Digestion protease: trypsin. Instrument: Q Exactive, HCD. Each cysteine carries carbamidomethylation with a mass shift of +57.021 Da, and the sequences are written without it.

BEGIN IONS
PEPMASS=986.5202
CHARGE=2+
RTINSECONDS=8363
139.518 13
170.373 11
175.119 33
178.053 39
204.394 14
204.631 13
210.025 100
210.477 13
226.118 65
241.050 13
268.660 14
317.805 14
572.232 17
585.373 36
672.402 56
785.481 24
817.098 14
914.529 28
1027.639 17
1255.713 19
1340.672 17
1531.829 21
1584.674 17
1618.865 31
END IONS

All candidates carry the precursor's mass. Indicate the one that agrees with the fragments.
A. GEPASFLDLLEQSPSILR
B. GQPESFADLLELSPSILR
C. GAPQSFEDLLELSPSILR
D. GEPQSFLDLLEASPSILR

Answer: C (GAPQSFEDLLELSPSILR). Count the b and y ions that match: 3 for A, 6 for B, 9 for C and 3 for D.

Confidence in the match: 99%
Labelled peaks: 175.119 y(1), 226.118 b(3), 585.373 y(5), 672.402 y(6), 785.481 y(7), 914.529 y(8), 1255.713 y(11), 1531.829 y(13), 1618.865 y(14)